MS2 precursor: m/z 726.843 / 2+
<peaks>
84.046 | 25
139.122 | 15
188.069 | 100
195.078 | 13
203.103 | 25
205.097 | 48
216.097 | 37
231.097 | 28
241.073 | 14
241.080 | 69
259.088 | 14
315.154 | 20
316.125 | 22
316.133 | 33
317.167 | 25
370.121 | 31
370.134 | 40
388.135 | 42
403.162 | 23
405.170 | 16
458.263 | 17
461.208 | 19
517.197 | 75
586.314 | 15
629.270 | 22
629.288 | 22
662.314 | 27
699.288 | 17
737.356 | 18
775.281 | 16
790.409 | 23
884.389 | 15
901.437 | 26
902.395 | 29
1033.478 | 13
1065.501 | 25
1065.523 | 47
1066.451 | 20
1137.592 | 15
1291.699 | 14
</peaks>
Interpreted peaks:
205.097,y1+
662.314,y5+
790.409,y6+
388.135,b3+
1033.478,b8+
403.162,y3-NH3+
901.437,y7-NH3+
241.080,b2-H2O+
370.121,b3-H2O+
517.197,b4-H2O+
902.395,b7-H2O+
231.097,a2+
216.097,internal SQ
458.263,internal KELS
ID: EEEFQKELSQW
ID confidence: very high, 99%
Modifications: none
Elemental formula: C65H93N15O23
Calculated mass: 1451.6569 Da
Cleavages seen: 5 of 10
Protein: Tuftelin-interacting protein 11 (TFIP11, Q9UBB9)
Location: 215-225
Neutral mass: 1451.671 Da
Order not shown by the fragments: F4-Q5, E7-L8, S9-Q10

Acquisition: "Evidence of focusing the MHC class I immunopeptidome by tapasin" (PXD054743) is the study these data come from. In terms of species, the sample is from Homo sapiens. Enzyme: none (no digestion step). MS instrument: TripleTOF 5600.